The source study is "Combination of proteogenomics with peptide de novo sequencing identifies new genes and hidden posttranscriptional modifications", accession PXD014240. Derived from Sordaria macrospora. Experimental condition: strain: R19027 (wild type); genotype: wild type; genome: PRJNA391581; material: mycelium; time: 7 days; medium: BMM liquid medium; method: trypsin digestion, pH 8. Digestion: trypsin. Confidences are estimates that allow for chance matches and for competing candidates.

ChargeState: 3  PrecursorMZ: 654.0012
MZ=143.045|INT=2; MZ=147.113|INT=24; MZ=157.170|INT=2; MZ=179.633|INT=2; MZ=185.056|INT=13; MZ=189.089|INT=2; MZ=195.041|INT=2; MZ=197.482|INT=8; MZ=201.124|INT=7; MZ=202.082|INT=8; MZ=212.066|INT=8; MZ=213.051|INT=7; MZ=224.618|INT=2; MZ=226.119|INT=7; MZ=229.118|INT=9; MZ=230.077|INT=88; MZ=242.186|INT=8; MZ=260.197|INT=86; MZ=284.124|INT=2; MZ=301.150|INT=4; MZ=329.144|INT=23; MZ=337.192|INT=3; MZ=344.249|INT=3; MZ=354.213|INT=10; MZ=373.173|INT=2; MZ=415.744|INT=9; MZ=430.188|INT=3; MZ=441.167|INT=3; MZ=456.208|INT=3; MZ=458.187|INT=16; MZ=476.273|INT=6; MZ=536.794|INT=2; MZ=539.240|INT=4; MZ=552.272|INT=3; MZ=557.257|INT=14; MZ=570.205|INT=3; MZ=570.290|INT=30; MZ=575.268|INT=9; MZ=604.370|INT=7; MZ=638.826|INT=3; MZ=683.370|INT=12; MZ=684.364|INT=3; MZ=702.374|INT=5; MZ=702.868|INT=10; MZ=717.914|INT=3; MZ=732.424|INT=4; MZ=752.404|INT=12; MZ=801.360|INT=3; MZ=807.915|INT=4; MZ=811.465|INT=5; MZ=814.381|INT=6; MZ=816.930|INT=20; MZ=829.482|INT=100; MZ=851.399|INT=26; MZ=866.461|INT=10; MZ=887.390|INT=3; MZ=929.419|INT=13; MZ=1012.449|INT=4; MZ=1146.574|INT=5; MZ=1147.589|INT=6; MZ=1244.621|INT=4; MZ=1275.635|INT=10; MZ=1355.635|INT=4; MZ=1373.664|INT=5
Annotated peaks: 147.11 = y1; 201.12 = int VE-CO; 202.08 = a2; 212.07 = b2-H2O; 213.05 = b2-NH3; 226.12 = int PQ; 229.12 = int VE; 230.08 = b2; 242.19 = y2-H2O; 260.20 = y2; 301.15 = a3; 329.14 = b3; 354.21 = int PQK; 373.17 = int KED; 441.17 = b4-NH3; 456.21 = b8-H2O^2; 458.19 = b4; 476.27 = y4; 539.24 = b5-H2O; 557.26 = b5; 570.29 = int PQKTD; 604.37 = y5; 683.37 = int PQKTDL; 702.37 = y12^2; 732.42 = y6; 807.92 = y14-NH3^2; 811.47 = y7-H2O; 829.48 = y7; 929.42 = b8; 1012.45 = b9-H2O; 1275.64 = y11
Proposed peptides:
  DNVEVKEDTTPQKTDLK, 0.99
Modifications: none
Matched intensity: 73%
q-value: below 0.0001
Protein match: AMP-activated protein kinase glycogen-binding domain-containing protein (SMACR_07073, A0A8S8ZLW7)
Residues: 585-601
Species: Sordaria macrospora
Observed mass: 1958.982 Da
Order taken from the database: D1-N2, E7-D8, T14-D15